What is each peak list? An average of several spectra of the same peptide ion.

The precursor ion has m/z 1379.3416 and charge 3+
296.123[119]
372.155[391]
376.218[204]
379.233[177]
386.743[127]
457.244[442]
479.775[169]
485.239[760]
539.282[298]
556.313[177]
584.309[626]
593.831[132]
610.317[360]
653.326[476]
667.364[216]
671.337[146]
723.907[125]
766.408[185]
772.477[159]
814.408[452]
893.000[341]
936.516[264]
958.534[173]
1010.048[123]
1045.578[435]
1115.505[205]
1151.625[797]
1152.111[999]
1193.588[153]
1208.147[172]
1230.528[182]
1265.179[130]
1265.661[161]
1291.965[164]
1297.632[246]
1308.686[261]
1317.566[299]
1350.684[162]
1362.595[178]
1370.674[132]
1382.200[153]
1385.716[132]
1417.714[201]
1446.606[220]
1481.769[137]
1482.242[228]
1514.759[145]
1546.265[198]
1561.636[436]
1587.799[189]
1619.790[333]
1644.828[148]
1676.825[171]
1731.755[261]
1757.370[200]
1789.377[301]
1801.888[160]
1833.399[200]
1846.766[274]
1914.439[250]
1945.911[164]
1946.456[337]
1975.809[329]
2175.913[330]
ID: NMPESPEIFEQAM(+15.99)SNLPDAFSPQLLFLDADRNTLIR (0.99)
Elemental formula: C182H283N47O59S2
Explained intensity: 41%
Cleavages seen: 20 of 35
Protein match: RNase adapter protein RapZ (rapZ, P0A894)
Residues: 59-94
Organism: Escherichia coli
Order taken from the database: N1-M2, P3-S5, P6-I8, P17-D18, P22-L24, L27-D28, A29-D30, R31-R36
Marked peaks:
1152.111  y20++ M+1
1151.625  y20++
1045.578  y18++
893.000  y15++
1619.790  y28++
1789.377  y31++
936.516  y16++
1308.686  y23++
1297.632  y34+++
667.364  y11++
1417.714  y25++
1546.265  y27++
1587.799  y28-CH4SO++
958.534  y8+
1208.147  y21++
479.775  y8++
1945.911  y34++
1265.661  y22++ M+1
772.477  y6+
1382.200  y24++
1481.769  y26++
593.831  y10++
1385.716  y25-CH4SO++
1265.179  y22++
386.743  y6++
723.907  y12++
1010.048  y17++

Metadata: The biological material was derived from Escherichia coli. Precursors were fragmented using HCD.